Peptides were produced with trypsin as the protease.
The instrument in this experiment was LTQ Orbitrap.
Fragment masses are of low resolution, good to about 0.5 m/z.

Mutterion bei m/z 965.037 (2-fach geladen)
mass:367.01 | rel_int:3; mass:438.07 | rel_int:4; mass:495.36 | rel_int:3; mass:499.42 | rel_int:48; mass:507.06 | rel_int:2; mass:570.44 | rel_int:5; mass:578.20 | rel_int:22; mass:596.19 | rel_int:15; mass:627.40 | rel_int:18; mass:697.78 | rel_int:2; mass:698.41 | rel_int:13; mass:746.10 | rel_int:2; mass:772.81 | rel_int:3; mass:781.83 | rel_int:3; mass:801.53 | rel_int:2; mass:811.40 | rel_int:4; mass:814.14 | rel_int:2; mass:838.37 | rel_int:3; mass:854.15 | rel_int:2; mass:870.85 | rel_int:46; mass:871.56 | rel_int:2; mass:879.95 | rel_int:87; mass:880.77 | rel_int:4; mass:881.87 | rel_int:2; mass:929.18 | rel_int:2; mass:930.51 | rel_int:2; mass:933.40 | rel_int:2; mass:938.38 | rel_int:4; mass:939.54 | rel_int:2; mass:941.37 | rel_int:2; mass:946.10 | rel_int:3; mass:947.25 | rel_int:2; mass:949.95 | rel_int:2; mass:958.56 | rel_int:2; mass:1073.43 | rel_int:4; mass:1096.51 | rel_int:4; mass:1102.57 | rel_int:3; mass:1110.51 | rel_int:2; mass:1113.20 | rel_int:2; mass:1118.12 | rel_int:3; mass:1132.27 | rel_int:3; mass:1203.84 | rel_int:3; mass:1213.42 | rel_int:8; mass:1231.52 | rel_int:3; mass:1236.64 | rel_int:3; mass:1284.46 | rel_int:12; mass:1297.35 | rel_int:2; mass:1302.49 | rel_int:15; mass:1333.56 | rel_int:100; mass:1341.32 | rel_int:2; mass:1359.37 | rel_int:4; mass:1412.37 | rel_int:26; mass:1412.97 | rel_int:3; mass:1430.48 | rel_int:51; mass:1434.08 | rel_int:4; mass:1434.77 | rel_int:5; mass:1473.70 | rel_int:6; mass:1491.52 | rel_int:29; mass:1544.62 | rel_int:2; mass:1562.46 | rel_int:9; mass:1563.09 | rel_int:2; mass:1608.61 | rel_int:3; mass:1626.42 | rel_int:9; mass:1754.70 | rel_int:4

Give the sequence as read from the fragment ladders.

The precursor has m/z 965.037 and charge 2+, which gives a neutral mass of 1928.059 Da.

y series, reading in from the C-terminus, initial value water plus a proton (19.018):
y? 499.42: +480.40 = a gap (residues unknown)
y? 570.44: +71.02 = A
y? 627.40: +56.96 = G
y? 698.41: +71.01 = A
y? 811.40: +112.99 = L/I
y? 958.56: +147.16 = F
y? 1073.43: +114.87 = D
y? 1236.64: +163.21 = Y
y? 1333.56: +96.92 = P
y? 1434.77: +101.21 = T
y? 1491.52: +56.75 = G
y? 1562.46: +70.94 = A
Remaining mass between the last y ion and MH+: 366.61 = a gap (residues unknown)

The b ladder begins at 1.007 (a proton) and is read from the N-terminus:
b? 367.01: +366.00 = a gap (residues unknown)
b? 438.07: +71.06 = A
b? 495.36: +57.29 = G
b? 596.19: +100.83 = T
b? 1231.52: +635.33 = a gap (residues unknown)
b? 1302.49: +70.97 = A
b? 1359.37: +56.88 = G
b? 1430.48: +71.11 = A
b? 1626.42: +195.94 = a gap, perhaps P + V
b? 1754.70: +128.28 = a gap, perhaps K/Q, or A + G
Last b ion to MH+ minus water: 156.36 = R

These singly charged ions give only part of the sequence: [gap 366.00]AGTPYDFLAGA[gap 195.94][gap 128.28]R. L stands for leucine or isoleucine, which have the same mass.

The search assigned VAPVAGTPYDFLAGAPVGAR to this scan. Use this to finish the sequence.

VAPV accounts for the 366.00 gap (calc. 366.227).
PV accounts for the 195.94 gap (calc. 196.121).
GA accounts for the 128.28 gap (calc. 128.059).
Peptide mass: 1928.016 Da (calculated).

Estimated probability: 0.99
Fragment ions: 499.42 is y5 | 570.44 is y6 | 627.40 is y7 | 698.41 is y8 | 811.40 is y9 | 958.56 is y10 | 1073.43 is y11 | 1236.64 is y12 | 1333.56 is y13 | 1434.77 is y14 | 1491.52 is y15 | 1562.46 is y16 | 781.83 is y16²⁺ | 879.95 is y18²⁺ | 367.01 is b4 | 438.07 is b5 | 495.36 is b6 | 596.19 is b7 | 1231.52 is b12 | 1302.49 is b13 | 1359.37 is b14 | 1430.48 is b15 | 1626.42 is b17 | 1754.70 is b19 | 1473.70 is y15-H2O | 1544.62 is y16-H2O | 870.85 is y18-H2O²⁺ | 578.20 is b7-H2O | 838.37 is b9-H2O | 1213.42 is b12-H2O | 1284.46 is b13-H2O | 1412.37 is b15-H2O | 1608.61 is b17-H2O